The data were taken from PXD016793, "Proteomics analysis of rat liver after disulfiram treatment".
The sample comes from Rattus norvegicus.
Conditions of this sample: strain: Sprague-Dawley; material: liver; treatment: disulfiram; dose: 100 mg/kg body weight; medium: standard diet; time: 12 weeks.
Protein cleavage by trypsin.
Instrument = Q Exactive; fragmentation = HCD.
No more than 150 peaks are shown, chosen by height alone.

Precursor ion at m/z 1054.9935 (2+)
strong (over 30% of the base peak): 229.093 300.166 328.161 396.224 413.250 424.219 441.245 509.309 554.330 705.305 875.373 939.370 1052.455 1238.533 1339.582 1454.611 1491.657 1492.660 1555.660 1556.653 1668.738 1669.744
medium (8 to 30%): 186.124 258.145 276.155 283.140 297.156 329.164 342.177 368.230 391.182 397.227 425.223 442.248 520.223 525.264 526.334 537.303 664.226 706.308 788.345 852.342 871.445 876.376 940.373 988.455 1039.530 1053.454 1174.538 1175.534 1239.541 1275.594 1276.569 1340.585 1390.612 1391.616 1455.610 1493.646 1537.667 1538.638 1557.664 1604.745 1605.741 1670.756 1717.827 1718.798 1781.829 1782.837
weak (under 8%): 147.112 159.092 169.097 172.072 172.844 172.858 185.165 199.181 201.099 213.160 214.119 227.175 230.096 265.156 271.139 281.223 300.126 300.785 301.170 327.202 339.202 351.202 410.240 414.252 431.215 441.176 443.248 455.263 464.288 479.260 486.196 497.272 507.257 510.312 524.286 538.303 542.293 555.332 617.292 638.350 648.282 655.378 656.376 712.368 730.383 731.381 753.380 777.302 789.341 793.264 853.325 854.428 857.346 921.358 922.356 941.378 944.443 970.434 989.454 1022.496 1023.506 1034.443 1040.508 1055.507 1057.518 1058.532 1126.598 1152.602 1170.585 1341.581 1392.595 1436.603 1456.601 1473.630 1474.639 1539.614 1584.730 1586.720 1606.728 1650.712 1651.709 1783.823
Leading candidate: GGNVLITDTWISM(ox)GQEDEK (confident, 99%)
Mods: oxidation on M13
Chemical formula: C89H141N23O34S
Monoisotopic mass: 2107.9732 Da
Share of listed intensity explained: 80%
Bond coverage: 16 of 18
Protein: Ornithine transcarbamylase, mitochondrial (Otc, P00481)
Residues: 256-274
Taxon: Rattus norvegicus
Residues whose order the peaks leave open: G1-N3
Marked peaks: [(147.112, "y1"), (276.155, "y2"), (391.182, "y3"), (520.223, "y4"), (648.282, "y5"), (705.305, "y6"), (852.342, "y7"), (939.370, "y8"), (1052.455, "y9"), (1238.533, "y10"), (1339.582, "y11"), (1454.611, "y12"), (1555.660, "y13"), (1668.738, "y14"), (1781.829, "y15"), (229.093, "b3"), (328.161, "b4"), (441.245, "b5"), (554.330, "b6"), (655.378, "b7"), (871.445, "b9"), (1718.798, "b16"), (258.145, "y2-H2O"), (788.345, "y7-CH4SO"), (875.373, "y8-CH4SO"), (921.358, "y8-H2O"), (988.455, "y9-CH4SO"), (1034.443, "y9-H2O"), (1174.538, "y10-CH4SO"), (1390.612, "y12-CH4SO"), (1436.603, "y12-H2O"), (1491.657, "y13-CH4SO"), (1538.638, "y13-NH3"), (1604.745, "y14-CH4SO"), (1651.709, "y14-NH3"), (1717.827, "y15-CH4SO"), (424.219, "b5-NH3"), (537.303, "b6-NH3"), (638.350, "b7-NH3"), (753.380, "b8-NH3"), (854.428, "b9-NH3"), (1040.508, "b10-NH3"), (1152.602, "b11-H2O"), (201.099, "a3"), (300.166, "a4"), (413.250, "a5"), (526.334, "a6"), (172.072, "GN internal"), (185.165, "VL-CO internal"), (186.124, "NV-CO internal"), (199.181, "LI-CO internal"), (213.160, "VL internal"), (214.119, "NV internal"), (227.175, "LI internal"), (271.139, "GNV internal"), (327.202, "NVL internal"), (431.215, "ITDT internal"), (443.248, "LITD internal"), (159.092, "imm. W"), (230.096, "b3 isotope"), (301.170, "a4 isotope"), (329.164, "b4 isotope"), (414.252, "a5 isotope"), (425.223, "b5-NH3 isotope"), (442.248, "b5 isotope"), (538.303, "b6-NH3 isotope"), (555.332, "b6 isotope"), (656.376, "b7 isotope"), (706.308, "y6 isotope"), (789.341, "y7-CH4SO isotope"), (876.376, "y8-CH4SO isotope"), (922.356, "y8-H2O isotope"), (940.373, "y8 isotope"), (941.378, "y8 2nd isotope"), (989.454, "y9-CH4SO isotope"), (1053.454, "y9 isotope"), (1175.534, "y10-CH4SO isotope"), (1239.541, "y10 isotope"), (1340.585, "y11 isotope"), (1341.581, "y11 2nd isotope"), (1391.616, "y12-CH4SO isotope"), (1455.610, "y12 isotope"), (1456.601, "y12 2nd isotope"), (1492.660, "y13-CH4SO isotope"), (1556.653, "y13 isotope"), (1557.664, "y13 2nd isotope"), (1605.741, "y14-CH4SO isotope"), (1669.744, "y14 isotope"), (1670.756, "y14 2nd isotope"), (1782.837, "y15 isotope")]